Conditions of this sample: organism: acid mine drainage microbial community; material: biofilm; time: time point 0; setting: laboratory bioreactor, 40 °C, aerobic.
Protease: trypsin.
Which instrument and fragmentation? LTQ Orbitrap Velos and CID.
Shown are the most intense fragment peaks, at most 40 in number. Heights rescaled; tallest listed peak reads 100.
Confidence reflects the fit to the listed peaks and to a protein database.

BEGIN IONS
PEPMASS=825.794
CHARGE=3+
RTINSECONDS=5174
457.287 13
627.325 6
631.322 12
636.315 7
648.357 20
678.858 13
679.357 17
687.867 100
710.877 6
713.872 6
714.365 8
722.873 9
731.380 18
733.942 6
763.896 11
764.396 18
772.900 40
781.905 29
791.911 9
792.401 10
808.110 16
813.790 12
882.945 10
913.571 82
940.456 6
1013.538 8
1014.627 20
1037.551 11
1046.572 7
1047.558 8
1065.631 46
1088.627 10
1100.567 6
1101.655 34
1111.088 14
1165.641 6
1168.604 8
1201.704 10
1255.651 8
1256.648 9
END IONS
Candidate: KVTLEYGGEVANLSTPSLTIAALK
ID confidence: about even
Matched peaks: b13^2+ 687.867, y9 913.571, b15-H2O^2+ 772.900, y11 1101.655, b15^2+ 781.905, y10 1014.627, b14^2+ 731.380, b13-NH3^2+ 679.357, b13-H2O^2+ 678.858, y9^2+ 457.287, b12^2+ 631.322, b20^2+ 1037.551, b14-NH3^2+ 722.873, y23-NH3^2+ 1165.641